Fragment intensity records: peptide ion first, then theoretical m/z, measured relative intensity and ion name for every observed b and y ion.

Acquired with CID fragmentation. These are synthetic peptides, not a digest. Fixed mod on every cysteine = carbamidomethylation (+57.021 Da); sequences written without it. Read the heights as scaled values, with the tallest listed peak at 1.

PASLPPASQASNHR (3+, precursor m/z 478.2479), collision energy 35
169.097 0.10 b2
175.119 0.02 y1
256.129 0.07 b3
257.130 0.04 y4(2+)
292.649 0.02 y5(2+)
312.178 0.02 y2
356.678 0.03 y6(2+)
369.213 0.11 b4
400.194 0.09 y7(2+)
426.221 0.04 y3
466.266 0.35 b5
484.239 0.01 y9(2+)
513.253 0.14 y4
532.765 1.00 y10(2+)
563.319 0.01 b6
584.290 0.13 y5
589.307 0.14 y11(2+)
629.812 0.08 b13(2+)
632.823 1.00 y12(2+)
634.356 0.11 b7
668.342 0.32 y13(2+)
712.349 0.04 y6
721.388 0.01 b8
799.381 0.03 y7
849.446 0.02 b9
870.418 0.01 y8
920.484 0.01 b10
967.470 0.02 y9
1064.523 0.01 y10
1121.559 0.01 b12

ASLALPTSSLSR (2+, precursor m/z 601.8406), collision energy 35
175.119 0.01 y1
262.151 0.01 y2
272.160 0.02 b3
343.198 0.08 b4
374.203 0.01 y7(2+)
375.235 0.01 y3
430.745 0.01 y8(2+)
456.282 0.29 b5
462.267 0.02 y4
466.264 0.01 y9(2+)
522.806 0.05 y10(2+)
549.299 0.01 y5
553.334 0.01 b6
566.322 0.01 y11(2+)
650.347 0.01 y6
654.382 0.01 b7
741.414 0.01 b8
747.400 1.00 y7
828.446 0.01 b9
860.484 0.17 y8
931.521 0.07 y9
941.530 0.01 b10
1028.562 0.01 b11
1044.605 0.01 y10

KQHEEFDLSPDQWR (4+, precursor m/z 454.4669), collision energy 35
129.084 0.01 b2(2+)
132.078 0.01 b3(3+)
175.092 0.01 b4(3+)
175.119 0.01 y1
181.103 0.01 y2(2+)
218.106 0.01 b5(3+)
245.132 0.01 y3(2+)
257.161 0.01 b2
262.135 0.01 b4(2+)
267.129 0.01 b6(3+)
302.646 0.01 y4(2+)
305.472 0.01 b7(3+)
326.656 0.01 b5(2+)
343.166 0.02 b8(3+)
351.172 0.66 y5(2+)
361.198 0.04 y2
372.177 0.14 b9(3+)
394.220 0.01 b3
394.688 0.03 y6(2+)
400.190 0.01 b6(2+)
404.528 0.01 b10(3+)
442.870 0.05 b11(3+)
457.704 0.01 b7(2+)
485.556 0.03 b12(3+)
489.257 0.07 y3
514.246 0.21 b8(2+)
520.236 0.01 y12(3+)
523.262 0.01 b4
547.583 0.01 b13(3+)
557.762 1.00 b9(2+)
582.278 0.01 y9(2+)
604.284 0.03 y4
606.288 0.01 b10(2+)
646.799 0.01 y10(2+)
652.305 0.01 b5
663.802 0.03 b11(2+)
701.337 0.13 y5
711.320 0.01 y11(2+)
727.831 0.01 b12(2+)
779.850 0.01 y12(2+)
788.369 0.01 y6
799.373 0.01 b6
914.400 0.01 b7
1027.484 0.01 b8

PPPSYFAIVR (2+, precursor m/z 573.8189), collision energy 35
175.119 0.01 y1
195.113 0.02 b2
274.187 0.01 y2
379.198 0.01 b4
387.271 0.01 y3
458.309 0.02 y4
476.766 0.26 y8(2+)
525.293 1.00 y9(2+)
542.261 0.01 b5
605.377 0.04 y5
689.329 0.01 b6
760.366 0.01 b7
768.440 0.05 y6
855.472 0.04 y7
873.451 0.01 b8
952.525 0.28 y8
972.519 0.01 b9
1049.578 0.03 y9

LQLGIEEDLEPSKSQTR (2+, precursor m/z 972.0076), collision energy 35
276.167 0.01 y2
355.234 0.02 b3
404.225 0.01 y3
412.255 0.02 b4
491.257 0.09 y4
523.285 0.01 y9(2+)
525.340 0.03 b5
619.352 0.03 y5
645.320 0.01 y11(2+)
654.382 0.03 b6
706.384 0.03 y6
709.842 0.04 y12(2+)
766.384 0.04 y13(2+)
770.399 0.03 b14(2+)
783.425 0.02 b7
794.894 0.19 y14(2+)
803.437 1.00 y7
834.428 0.01 b15(2+)
851.436 0.51 y15(2+)
898.452 0.12 b8
915.466 0.05 y16(2+)
932.480 0.21 y8
1011.536 0.05 b9
1045.564 0.29 y9
1140.578 0.13 b10
1160.591 0.17 y10
1237.631 0.01 b11
1289.633 0.19 y11
1324.663 0.01 b12
1418.676 0.24 y12
1452.758 0.01 b13
1531.760 0.02 y13
1539.790 0.01 b14
1588.781 0.07 y14
1667.849 0.01 b15
1701.865 0.05 y15
1768.896 0.01 b16
1829.924 0.01 y16

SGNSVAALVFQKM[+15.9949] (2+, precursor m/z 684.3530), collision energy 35
259.104 0.03 b3
294.148 0.19 y2
346.136 0.04 b4
391.217 0.02 y6(2+)
422.207 0.15 y3
426.736 0.01 y7(2+)
445.204 0.09 b5
462.255 0.01 y8(2+)
516.241 0.09 b6
555.305 0.03 y10(2+)
569.275 1.00 y4
587.278 0.11 b7
612.326 0.05 y11(2+)
640.837 0.05 y12(2+)
668.344 0.63 y5
700.362 0.15 b8
781.428 0.47 y6
799.431 0.44 b9
852.465 0.41 y7
923.502 0.83 y8
946.499 0.14 b10
1022.570 0.15 y9
1074.558 0.20 b11
1109.602 0.04 y10
1202.653 0.20 b12

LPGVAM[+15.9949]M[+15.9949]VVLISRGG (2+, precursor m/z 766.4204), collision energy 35
211.144 0.01 b2
268.166 0.03 b3
289.162 0.04 y3
351.219 0.01 y7(2+)
367.234 0.08 b4
376.194 0.48 y4
438.271 0.07 b5
474.271 0.01 y9(2+)
489.278 0.33 y5
547.788 0.02 y10(2+)
583.307 0.05 y11(2+)
585.307 0.06 b6
602.362 0.46 y6
632.841 0.02 y12(2+)
661.352 0.06 y13(2+)
700.394 0.27 b13(2+)
701.430 0.37 y7
709.878 1.00 y14(2+)
728.904 0.19 b14(2+)
732.342 0.05 b7
800.499 0.12 y8
831.410 0.09 b8
930.479 0.19 b9
947.534 0.11 y9
1043.563 0.18 b10
1094.570 0.14 y10
1156.647 0.25 b11
1165.607 0.25 y11
1243.679 0.02 b12
1264.675 0.02 y12
1321.697 0.09 y13
1418.749 0.01 y14

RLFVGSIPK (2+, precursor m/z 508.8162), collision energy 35
147.113 0.02 y1
222.644 0.01 y4(2+)
244.166 1.00 y2
251.155 0.01 y5(2+)
258.668 0.01 b4(2+)
270.192 0.01 b2
287.179 0.01 b5(2+)
300.689 0.01 y6(2+)
330.695 0.02 b6(2+)
357.250 0.03 y3
374.224 0.01 y7(2+)
387.237 0.01 b7(2+)
417.261 0.02 b3
430.766 0.01 y8(2+)
435.763 0.01 b8(2+)
501.303 0.01 y5
516.329 0.04 b4
573.351 0.05 b5
600.372 0.02 y6
660.383 0.27 b6
773.467 0.89 b7
860.524 0.04 y8
870.520 0.02 b8

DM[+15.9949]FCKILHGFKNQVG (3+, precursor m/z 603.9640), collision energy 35
175.108 0.02 y2
263.070 0.20 b2
273.156 0.03 y5(2+)
303.166 0.04 y3
375.201 0.10 y7(2+)
406.177 0.11 b6(2+)
410.138 0.12 b3
417.209 0.14 y4
443.730 0.32 y8(2+)
500.272 0.26 y9(2+)
531.249 0.70 b8(2+)
545.304 0.41 y5
556.814 0.49 y10(2+)
559.760 0.66 b9(2+)
620.862 0.14 y11(2+)
633.294 0.22 b10(2+)
692.373 0.32 y6
697.341 0.39 b11(2+)
698.264 0.18 b5
700.877 0.26 y12(2+)
749.394 0.54 y7
754.363 0.25 b12(2+)
774.411 1.00 y13(2+)
811.348 0.35 b6
818.392 0.40 b13(2+)
886.453 0.18 y8
924.432 0.24 b7
999.537 0.04 y9
1061.491 0.03 b8
1112.621 0.01 y10
1118.512 0.01 b9
1240.716 0.01 y11
1265.581 0.01 b10
1507.719 0.01 b12

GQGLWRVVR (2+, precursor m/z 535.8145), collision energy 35
175.119 0.46 y1
186.087 0.13 b2
243.109 0.18 b3
265.182 0.01 y4(2+)
274.187 0.10 y2
349.690 0.04 b6(2+)
356.193 0.05 b4
358.222 0.07 y5(2+)
373.256 0.25 y3
399.224 0.02 b7(2+)
414.764 0.07 y6(2+)
443.275 0.20 y7(2+)
448.759 0.02 b8(2+)
507.304 0.13 y8(2+)
529.357 0.03 y4
542.272 0.03 b5
698.373 0.84 b6
715.436 0.07 y5
797.442 0.19 b7
828.520 0.02 y6
885.542 0.05 y7
896.510 1.00 b8
1013.600 0.01 y8

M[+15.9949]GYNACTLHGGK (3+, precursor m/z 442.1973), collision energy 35
131.081 0.01 y3(2+)
147.113 0.03 y1
199.611 0.04 y4(2+)
204.134 0.01 y2
205.064 0.10 b2
256.153 0.06 y5(2+)
261.156 0.12 y3
306.677 0.38 y6(2+)
368.127 0.14 b3
386.692 0.38 y7(2+)
398.215 0.17 y4
422.211 0.58 y8(2+)
479.232 0.82 y9(2+)
482.170 0.08 b4
511.299 0.13 y5
532.718 0.11 b9(2+)
553.208 0.09 b5
560.764 0.61 y10(2+)
561.229 0.61 b10(2+)
589.275 1.00 y11(2+)
589.740 1.00 b11(2+)
612.346 0.20 y6
713.238 0.02 b6
772.377 0.04 y7
814.286 0.01 b7
843.414 0.01 y8
927.370 0.01 b8

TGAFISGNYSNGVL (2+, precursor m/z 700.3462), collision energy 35
230.114 0.05 b3
231.170 0.01 y2
288.192 0.09 y3
377.182 0.16 b4
402.235 0.02 y4
489.267 0.02 y5
490.266 0.31 b5
577.298 0.08 b6
634.320 0.84 b7
652.330 0.16 y6
748.362 0.02 b8
766.373 0.02 y7
823.394 0.01 y8
910.427 1.00 y9
911.426 0.33 b9
998.458 0.02 b10
1023.511 0.28 y10
1112.501 0.02 b11
1169.522 0.02 b12
1170.579 0.10 y11
1241.616 0.01 y12
1268.591 0.02 b13